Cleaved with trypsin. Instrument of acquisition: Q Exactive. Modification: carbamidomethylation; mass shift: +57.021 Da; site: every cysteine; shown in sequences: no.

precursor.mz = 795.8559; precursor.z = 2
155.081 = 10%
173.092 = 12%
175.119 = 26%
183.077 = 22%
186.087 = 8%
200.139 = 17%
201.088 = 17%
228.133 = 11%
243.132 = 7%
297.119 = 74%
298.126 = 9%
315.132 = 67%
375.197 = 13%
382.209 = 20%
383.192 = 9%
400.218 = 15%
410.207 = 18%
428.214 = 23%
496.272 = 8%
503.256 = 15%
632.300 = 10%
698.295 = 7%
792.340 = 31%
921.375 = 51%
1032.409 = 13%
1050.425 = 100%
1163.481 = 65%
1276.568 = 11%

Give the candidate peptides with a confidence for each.
EANLLEECEQAER (99%)

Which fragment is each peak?
175.119,y1
375.197,y3
503.256,y4
632.300,y5
792.340,y6
921.375,y7
1050.425,y8
1163.481,y9
1276.568,y10
201.088,b2
315.132,b3
428.214,b4
1032.409,y8-H2O
183.077,b2-H2O
297.119,b3-H2O
410.207,b4-H2O
173.092,a2
400.218,a4
186.087,int AN
200.139,int NL-CO
228.133,int NL
243.132,int LE